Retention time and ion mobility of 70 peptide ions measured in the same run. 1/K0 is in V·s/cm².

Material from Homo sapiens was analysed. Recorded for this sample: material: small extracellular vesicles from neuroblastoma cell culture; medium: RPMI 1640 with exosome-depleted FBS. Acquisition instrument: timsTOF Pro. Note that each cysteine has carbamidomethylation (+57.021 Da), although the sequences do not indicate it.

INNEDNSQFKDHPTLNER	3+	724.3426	14.9	0.932
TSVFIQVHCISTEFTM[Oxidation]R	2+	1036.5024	39.1	1.247
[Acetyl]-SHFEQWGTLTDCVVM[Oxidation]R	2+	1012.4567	39.3	1.153
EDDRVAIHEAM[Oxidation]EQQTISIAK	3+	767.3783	22.9	0.902
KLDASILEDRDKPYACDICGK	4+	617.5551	26.8	0.874
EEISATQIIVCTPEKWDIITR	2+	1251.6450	45.9	1.305
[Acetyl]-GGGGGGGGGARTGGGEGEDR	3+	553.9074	13.7	0.817
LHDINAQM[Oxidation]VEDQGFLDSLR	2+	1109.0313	37.6	1.213
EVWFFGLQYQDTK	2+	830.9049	49.5	1.069
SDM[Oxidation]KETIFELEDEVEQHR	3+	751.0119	34.8	0.967
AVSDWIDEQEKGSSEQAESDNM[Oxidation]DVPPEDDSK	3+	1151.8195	28.8	1.036
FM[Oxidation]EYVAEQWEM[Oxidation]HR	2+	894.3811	26.6	1.127
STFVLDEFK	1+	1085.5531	37.1	1.069
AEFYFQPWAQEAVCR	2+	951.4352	44.8	1.139
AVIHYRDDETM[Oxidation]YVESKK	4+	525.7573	14.9	0.800
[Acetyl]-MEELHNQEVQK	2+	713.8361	12.5	0.984
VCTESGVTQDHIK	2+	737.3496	11.6	1.026
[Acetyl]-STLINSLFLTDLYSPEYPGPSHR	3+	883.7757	56.3	0.996
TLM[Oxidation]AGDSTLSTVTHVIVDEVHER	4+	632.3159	43.2	0.891
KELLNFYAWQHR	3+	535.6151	30.5	0.823
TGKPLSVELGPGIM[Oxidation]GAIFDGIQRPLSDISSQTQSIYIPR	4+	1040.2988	53.3	0.942
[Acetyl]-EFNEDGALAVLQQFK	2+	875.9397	56.7	1.177
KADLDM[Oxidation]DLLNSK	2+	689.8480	21.5	0.983
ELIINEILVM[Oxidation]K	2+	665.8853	45.6	0.966
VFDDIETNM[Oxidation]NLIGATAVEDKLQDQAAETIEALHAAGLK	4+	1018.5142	56.4	1.200
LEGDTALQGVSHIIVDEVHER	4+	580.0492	40.7	0.861
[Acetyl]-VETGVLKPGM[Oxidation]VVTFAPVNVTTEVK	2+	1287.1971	46.1	1.333
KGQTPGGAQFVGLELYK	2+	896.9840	33.2	1.121
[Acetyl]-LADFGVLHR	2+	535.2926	34.0	0.881
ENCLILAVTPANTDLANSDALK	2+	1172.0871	44.9	1.285
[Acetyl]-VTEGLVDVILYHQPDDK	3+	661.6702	49.8	0.853
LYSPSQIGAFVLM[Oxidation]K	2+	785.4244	44.6	1.044
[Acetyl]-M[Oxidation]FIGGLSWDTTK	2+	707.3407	48.1	0.973
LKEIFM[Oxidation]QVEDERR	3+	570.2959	21.1	0.825
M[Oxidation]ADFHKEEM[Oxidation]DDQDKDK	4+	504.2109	8.0	0.737
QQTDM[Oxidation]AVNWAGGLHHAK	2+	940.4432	17.2	1.142
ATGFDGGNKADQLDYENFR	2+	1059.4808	28.0	1.166
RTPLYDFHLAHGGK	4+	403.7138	19.2	0.719
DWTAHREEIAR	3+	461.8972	13.6	0.774
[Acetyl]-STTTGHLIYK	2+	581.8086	16.6	0.882
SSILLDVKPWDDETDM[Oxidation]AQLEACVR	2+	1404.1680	43.7	1.322
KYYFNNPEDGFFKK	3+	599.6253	28.0	0.859
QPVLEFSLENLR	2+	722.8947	45.3	1.026
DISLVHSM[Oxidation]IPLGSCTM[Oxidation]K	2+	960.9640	32.5	1.138
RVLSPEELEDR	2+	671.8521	20.1	0.975
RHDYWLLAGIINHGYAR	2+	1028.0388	38.0	1.250
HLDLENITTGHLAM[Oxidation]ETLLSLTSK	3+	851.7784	48.0	0.956
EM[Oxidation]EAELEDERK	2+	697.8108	10.2	0.968
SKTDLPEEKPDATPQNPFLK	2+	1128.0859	26.4	1.205
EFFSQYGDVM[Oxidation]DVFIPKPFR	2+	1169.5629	49.7	1.271
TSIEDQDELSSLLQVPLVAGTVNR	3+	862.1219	56.2	1.086
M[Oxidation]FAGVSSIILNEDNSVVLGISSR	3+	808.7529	52.5	1.039
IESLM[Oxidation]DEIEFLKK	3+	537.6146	38.4	0.795
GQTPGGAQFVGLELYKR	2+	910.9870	33.1	1.140
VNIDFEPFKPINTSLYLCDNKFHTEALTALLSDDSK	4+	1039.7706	52.7	1.127
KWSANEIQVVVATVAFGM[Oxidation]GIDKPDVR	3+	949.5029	50.0	1.187
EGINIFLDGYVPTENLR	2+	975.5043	51.0	1.168
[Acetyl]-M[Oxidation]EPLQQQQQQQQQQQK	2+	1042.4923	15.8	1.127
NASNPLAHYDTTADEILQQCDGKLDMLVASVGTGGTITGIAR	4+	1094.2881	54.5	1.270
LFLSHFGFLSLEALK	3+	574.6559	53.4	0.870
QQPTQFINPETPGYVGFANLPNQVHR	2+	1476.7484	41.3	1.381
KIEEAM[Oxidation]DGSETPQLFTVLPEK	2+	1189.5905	37.4	1.237
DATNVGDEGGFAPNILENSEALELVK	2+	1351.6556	53.0	1.334
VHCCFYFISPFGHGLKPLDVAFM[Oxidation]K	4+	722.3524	45.8	0.914
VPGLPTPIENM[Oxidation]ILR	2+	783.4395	42.0	1.048
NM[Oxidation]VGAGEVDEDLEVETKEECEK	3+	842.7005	26.2	1.037
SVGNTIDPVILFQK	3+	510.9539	44.5	0.803
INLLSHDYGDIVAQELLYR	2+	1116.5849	49.5	1.256
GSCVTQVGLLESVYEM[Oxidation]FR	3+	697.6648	53.6	0.944
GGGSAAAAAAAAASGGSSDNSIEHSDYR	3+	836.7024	21.4	1.070